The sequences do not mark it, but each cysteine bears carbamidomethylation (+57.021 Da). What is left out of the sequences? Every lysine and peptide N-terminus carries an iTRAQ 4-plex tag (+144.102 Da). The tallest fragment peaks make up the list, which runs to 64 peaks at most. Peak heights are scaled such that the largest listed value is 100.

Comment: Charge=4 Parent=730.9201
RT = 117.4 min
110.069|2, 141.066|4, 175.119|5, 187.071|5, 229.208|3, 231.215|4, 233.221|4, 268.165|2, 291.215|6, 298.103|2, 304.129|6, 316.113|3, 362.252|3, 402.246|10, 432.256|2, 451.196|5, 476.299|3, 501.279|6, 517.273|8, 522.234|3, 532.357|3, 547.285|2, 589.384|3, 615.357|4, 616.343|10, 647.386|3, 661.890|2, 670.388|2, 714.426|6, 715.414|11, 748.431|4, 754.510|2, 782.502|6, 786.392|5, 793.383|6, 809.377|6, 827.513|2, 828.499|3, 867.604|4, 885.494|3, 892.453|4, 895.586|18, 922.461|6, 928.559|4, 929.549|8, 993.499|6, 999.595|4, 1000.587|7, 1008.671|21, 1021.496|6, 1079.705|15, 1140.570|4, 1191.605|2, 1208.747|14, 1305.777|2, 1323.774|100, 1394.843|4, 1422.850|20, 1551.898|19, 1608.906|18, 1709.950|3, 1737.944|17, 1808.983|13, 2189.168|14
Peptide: ASRPLLIIAEDVEGEALATLVVNNIR
Probability: 99%
Modified residues: only the fixed ones
Molecular formula: C126[13C]3H222N35[15N]O40
Calculated mass: 2919.6515 Da
Matched intensity: 63%
Bonds covered: 18 of 25
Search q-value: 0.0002
Ions assigned: y1 175.12, internal-EG 187.07, internal-AED-H2O 298.10, internal-AED 316.11, y3 402.25, y5 615.36, y6 714.43, a6 754.51, b6 782.50, y7 827.51, b7 895.59, y8 928.56, y9 999.60, b8 1008.67, b9 1079.71, b10 1208.75, b11-H2O 1305.78, b11 1323.77, a12 1394.84, b12 1422.85, b13 1551.90, b14 1608.91, a15 1709.95, b15 1737.94, b16 1808.98
Further peaks fit a co-eluting peptide: AVGEYEVEVALHTDAVAK (3+, m/z 730.39): y1 291.22, y2 362.25, b4 501.28, y4 532.36, y5 647.39, y6 748.43, b6 793.38, y7 885.49, b7 892.45, b8 1021.50, b10 1191.61

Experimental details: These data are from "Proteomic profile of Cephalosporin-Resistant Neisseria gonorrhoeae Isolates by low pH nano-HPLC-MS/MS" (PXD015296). Derived from Neisseria gonorrhoeae. Sample conditions: material: cells; medium: GC agar; time: 20 h growth; extract: whole-cell lysate, tryptic peptides; itraq channels: reference strain ATCC 49226 (114) and three cephalosporin-resistant clinical isolates (115, 116, 117). Digestion was done with trypsin. Spectra from Q Exactive.